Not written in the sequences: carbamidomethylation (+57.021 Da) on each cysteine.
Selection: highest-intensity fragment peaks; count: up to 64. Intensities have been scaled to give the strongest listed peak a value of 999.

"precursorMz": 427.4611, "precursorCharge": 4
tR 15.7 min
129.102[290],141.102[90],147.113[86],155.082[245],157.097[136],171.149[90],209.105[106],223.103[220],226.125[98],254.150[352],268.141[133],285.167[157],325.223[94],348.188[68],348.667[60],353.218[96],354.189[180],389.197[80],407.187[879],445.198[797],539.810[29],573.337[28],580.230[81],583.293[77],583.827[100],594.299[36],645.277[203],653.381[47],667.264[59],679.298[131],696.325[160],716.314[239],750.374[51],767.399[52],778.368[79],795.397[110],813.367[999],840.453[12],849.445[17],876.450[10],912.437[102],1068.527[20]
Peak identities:
y1 +K 147.113
y3 +NS 348.188
y5 +CH 645.277
y6 +A 716.314
y7 +P 813.367
y7++ 407.187
y8 +V 912.437
y10 +GV 1068.527
y11++ +P 583.293
y11+++ 389.197
b2 +QR 285.167
b3 +C 445.198
b3++ 223.103
b6 +PPG 696.325
b6++ 348.667
b7 +V 795.397
y1-H2O 129.102
b2-NH3 268.141
b6-NH3 679.298
b7-NH3 778.368
b8-H2O 876.450
a7 767.399
PG internal 155.082
GV internal 157.097
PGV internal 254.150
PGVV internal 353.218
PACHN internal 580.230
PACHNS internal 667.264
Best match: QRCPPGVVPACHNSK
Conf.: 0.99
Competing matches: none close
PTMs: only the fixed ones; Elemental formula: C70H115N25O21S2; Monoisotopic mass: 1705.8141 Da; Precursor mass error: +0.7 ppm; Bond coverage: 11 of 14; Species: Homo sapiens; Observed mass: 1705.815 Da

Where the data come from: Taxon: Homo sapiens. Proteolysis: trypsin. How were the ions fragmented? By HCD.